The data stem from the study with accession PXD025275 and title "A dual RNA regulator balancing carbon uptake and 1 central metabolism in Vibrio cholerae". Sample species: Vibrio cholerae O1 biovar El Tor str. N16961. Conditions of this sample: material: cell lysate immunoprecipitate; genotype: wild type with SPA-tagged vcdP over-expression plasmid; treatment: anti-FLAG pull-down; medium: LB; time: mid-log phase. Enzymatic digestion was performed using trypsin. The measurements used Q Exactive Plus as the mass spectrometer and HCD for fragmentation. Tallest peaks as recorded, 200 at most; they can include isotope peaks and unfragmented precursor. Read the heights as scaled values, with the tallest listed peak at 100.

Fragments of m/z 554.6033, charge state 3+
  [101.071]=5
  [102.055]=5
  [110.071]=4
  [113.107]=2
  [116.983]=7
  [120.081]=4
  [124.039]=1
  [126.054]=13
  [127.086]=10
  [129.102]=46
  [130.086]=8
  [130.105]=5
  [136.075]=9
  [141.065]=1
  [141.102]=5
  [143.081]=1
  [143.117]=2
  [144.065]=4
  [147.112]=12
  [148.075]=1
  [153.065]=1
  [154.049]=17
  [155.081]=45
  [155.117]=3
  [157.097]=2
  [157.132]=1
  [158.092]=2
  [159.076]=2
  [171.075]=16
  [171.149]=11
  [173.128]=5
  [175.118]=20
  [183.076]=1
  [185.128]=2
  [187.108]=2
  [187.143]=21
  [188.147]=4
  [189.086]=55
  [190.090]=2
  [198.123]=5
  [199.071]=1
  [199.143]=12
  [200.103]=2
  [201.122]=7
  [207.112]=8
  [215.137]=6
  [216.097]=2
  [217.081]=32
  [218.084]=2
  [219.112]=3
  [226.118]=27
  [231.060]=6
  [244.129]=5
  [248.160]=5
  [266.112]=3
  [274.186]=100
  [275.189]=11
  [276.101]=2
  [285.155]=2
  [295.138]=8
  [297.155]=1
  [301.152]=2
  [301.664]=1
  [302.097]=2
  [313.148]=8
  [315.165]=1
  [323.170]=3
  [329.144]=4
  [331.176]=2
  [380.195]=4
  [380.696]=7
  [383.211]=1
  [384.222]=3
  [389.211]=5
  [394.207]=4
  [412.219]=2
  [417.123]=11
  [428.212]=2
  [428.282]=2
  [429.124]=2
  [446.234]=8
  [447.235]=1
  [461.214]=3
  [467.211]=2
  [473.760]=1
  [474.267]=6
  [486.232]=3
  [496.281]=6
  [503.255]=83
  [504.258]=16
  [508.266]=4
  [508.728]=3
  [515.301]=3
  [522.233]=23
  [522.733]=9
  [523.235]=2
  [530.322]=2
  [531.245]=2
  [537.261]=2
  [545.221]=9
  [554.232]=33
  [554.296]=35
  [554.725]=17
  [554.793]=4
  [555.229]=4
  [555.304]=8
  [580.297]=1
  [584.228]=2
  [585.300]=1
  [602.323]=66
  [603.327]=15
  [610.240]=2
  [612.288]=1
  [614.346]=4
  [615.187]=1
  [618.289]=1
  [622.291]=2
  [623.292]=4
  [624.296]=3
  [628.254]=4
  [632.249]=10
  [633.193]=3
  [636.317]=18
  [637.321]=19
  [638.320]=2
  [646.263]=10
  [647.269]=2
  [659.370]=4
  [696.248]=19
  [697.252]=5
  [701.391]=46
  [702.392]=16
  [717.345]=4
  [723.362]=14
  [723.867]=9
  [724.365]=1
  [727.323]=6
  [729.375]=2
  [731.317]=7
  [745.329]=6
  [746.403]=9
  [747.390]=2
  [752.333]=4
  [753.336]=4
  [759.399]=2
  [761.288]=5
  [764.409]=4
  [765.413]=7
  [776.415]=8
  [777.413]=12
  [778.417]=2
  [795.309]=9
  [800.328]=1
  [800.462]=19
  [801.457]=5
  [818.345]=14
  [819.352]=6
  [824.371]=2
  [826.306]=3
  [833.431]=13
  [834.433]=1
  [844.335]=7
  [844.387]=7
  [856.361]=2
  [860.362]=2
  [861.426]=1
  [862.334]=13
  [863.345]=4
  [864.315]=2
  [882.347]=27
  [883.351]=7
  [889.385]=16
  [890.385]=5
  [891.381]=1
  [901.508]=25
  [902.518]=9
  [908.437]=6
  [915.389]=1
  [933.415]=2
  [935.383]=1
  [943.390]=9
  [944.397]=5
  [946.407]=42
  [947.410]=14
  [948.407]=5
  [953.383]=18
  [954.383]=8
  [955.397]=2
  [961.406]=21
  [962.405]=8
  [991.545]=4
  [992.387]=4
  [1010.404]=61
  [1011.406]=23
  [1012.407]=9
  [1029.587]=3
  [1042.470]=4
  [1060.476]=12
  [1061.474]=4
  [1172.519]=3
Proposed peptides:
  SEN[Deamidated]DADKTVVVGGDVR (0.95)
Modified residues: deamidation on N3
Elemental formula: C67H112N20O29
Theoretical neutral mass: 1660.7904 Da
Explained intensity: 45%
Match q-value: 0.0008
Taxon: Vibrio cholerae
Neutral mass: 1660.788 Da
Residues the ladder does not order: S1-E2, N3-D6
Fragment annotation:
* 102.055 = imm(E)
* 129.102 = internal-VG-CO
* 130.105 = internal-VG-CO iso1
* 157.097 = internal-VG
* 158.092 = y1-NH3
* 171.149 = internal-VV-CO
* 173.128 = internal-TV-CO
* 175.118 = y1
* 189.086 = a2
* 190.090 = a2 iso1
* 199.071 = b2-H2O
* 199.143 = internal-VV
* 201.122 = internal-TV
* 217.081 = b2
* 218.084 = b2 iso1
* 231.060 = internal-N[Deamidated]D
* 244.129 = internal-DK
* 274.186 = y2
* 275.189 = y2 iso1
* 301.664 = y6^2+
* 302.097 = internal-N[Deamidated]DA
* 315.165 = internal-ADK
* 329.144 = internal-VGGD
* 389.211 = y3
* 417.123 = internal-N[Deamidated]DAD
* 428.282 = internal-KTVV
* 429.124 = b4-H2O
* 446.234 = y4
* 447.235 = y4 iso1
* 486.232 = y5-NH3
* 503.255 = y5
* 504.258 = y5 iso1
* 515.301 = y10^2+
* 522.233 = b10-NH3^2+
* 522.733 = b10-NH3^2+ iso1
* 523.235 = b10-NH3^2+ iso2
* 585.300 = y6-NH3
* 602.323 = y6
* 603.327 = y6 iso1
* 615.187 = b6-H2O
* 633.193 = b6
* 701.391 = y7
* 702.392 = y7 iso1
* 723.362 = y14^2+
* 723.867 = y14^2+ iso1
* 724.365 = y14^2+ iso2
* 761.288 = b7
* 800.462 = y8
* 844.335 = b8-H2O
* 862.334 = b8
* 901.508 = y9
* 902.518 = y9 iso1
* 933.415 = a9
* 943.390 = b9-H2O
* 944.397 = b9-H2O iso1
* 961.406 = b9
* 962.405 = b9 iso1
* 1042.470 = b10-H2O
* 1060.476 = b10
* 1061.474 = b10 iso1